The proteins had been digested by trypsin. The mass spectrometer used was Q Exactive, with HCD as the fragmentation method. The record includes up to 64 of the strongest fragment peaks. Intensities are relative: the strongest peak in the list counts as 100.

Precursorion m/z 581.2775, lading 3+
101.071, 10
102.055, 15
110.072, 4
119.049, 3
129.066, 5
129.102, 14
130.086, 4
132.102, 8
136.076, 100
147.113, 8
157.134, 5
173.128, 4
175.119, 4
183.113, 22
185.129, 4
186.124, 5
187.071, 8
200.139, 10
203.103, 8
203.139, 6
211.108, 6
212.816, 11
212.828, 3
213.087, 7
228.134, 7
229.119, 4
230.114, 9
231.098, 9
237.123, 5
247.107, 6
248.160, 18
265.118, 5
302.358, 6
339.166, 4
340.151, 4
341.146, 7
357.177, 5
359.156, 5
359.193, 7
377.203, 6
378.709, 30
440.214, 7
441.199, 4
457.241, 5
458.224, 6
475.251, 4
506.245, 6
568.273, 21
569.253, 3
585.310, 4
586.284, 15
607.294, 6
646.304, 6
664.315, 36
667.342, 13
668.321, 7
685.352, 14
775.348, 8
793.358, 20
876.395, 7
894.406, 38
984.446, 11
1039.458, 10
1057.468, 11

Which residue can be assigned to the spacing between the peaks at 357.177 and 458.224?
gap=101.047; residue=threonine (T); residue mass=101.048

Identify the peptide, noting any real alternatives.
QVETQVYTEGTEETK (0.99)

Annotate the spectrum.
ion	m/z
a1	101.071
imm E	102.055
y1-H2O	129.102
y1-NH3	130.086
imm Y	136.076
y1	147.113
EG internal	187.071
a2	200.139
ET-CO internal	203.103
b2-NH3	211.108
ET-H2O internal	213.087
b2	228.134
VE internal	229.119
TQ internal	230.114
ET internal	231.098
YT-CO internal	237.123
YT-H2O internal	247.107
y2	248.160
YT internal	265.118
b3-H2O	339.166
b3-NH3	340.151
ETQ-H2O internal	341.146
b3	357.177
ETQ internal	359.156
y3-H2O	359.193
y3	377.203
b4-H2O	440.214
b4-NH3	441.199
b4	458.224
y4	506.245
b5-H2O	568.273
b5-NH3	569.253
b5	586.284
y5	607.294
y6-H2O	646.304
y6	664.315
b6-H2O	667.342
b6-NH3	668.321
b6	685.352
y7-H2O	775.348
y7	793.358
y8-H2O	876.395
y8	894.406
y9-H2O	1039.458
y9	1057.468